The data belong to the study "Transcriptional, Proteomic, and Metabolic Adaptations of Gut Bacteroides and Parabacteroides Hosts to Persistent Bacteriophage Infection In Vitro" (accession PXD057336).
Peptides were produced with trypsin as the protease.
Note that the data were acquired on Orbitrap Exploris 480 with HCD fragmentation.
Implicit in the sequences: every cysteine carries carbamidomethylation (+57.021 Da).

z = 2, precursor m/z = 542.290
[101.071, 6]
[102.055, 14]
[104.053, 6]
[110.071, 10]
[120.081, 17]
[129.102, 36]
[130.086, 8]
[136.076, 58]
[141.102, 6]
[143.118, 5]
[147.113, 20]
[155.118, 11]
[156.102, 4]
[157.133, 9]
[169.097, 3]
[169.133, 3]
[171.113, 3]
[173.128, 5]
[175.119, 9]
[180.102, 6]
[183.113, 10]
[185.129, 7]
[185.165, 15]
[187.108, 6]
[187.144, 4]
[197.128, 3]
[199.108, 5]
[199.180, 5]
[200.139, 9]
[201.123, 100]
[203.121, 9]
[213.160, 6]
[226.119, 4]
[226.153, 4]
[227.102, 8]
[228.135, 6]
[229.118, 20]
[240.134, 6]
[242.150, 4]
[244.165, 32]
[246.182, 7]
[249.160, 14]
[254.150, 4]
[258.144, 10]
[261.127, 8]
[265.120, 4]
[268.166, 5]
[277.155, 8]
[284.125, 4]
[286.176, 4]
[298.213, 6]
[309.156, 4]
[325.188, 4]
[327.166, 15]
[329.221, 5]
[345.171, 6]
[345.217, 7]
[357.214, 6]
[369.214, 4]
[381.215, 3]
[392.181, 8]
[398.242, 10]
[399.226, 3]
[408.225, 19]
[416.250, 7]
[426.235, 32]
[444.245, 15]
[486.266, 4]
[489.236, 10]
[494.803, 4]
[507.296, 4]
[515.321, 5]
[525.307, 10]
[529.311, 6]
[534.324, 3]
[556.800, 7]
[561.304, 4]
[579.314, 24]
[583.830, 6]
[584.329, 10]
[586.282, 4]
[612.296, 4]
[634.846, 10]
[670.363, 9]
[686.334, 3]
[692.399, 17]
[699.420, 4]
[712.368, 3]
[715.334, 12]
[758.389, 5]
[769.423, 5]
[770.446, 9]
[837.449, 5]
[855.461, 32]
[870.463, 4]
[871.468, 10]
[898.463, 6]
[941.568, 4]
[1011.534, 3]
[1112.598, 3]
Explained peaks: 147.113 -> y1 +K, 244.165 -> y2 +P, 345.217 -> y3 +T, 416.250 -> y4 +A, 579.314 -> y5 +Y, 692.399 -> y6 +L, 855.461 -> y7 +Y, 229.118 -> b2 +DI, 392.181 -> b3 +Y, 129.102 -> y1-H2O, 130.086 -> y1-NH3, 226.153 -> y2-H2O, 398.242 -> y4-H2O, 399.226 -> y4-NH3, 561.304 -> y5-H2O, 837.449 -> y7-H2O, 201.123 -> a2, 136.076 -> Y immonium
Best match: DIYLYATPK
Reliability: 99%
Mods: none
Theoretical neutral mass: 1082.5648 Da
Intensity explained: 41%
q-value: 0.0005
Observed mass: 1082.565 Da